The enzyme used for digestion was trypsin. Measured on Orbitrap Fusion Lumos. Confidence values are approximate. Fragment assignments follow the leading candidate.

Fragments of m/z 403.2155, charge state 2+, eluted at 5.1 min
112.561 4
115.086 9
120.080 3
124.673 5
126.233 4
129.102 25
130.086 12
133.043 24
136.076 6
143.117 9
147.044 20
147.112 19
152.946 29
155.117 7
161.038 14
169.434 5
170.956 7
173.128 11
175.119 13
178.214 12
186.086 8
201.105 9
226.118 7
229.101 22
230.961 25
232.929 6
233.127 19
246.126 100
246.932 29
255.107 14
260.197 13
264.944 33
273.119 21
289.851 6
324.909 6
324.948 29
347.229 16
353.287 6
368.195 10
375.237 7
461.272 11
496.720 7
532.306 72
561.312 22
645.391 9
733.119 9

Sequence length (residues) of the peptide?
Its length is 7 residues.

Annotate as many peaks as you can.
147.112 -> y1 +K; 260.197 -> y2 +L; 347.229 -> y3 +S; 461.272 -> y4 +N; 532.306 -> y5 +A; 645.391 -> y6 +I; 129.102 -> y1-H2O; 130.086 -> y1-NH3; 133.043 -> a1; 246.126 -> a2; 255.107 -> int ANS-H2O; 273.119 -> int ANS

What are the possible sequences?
C(+57.02)IANSLK
How sure: secure
Other candidates: none close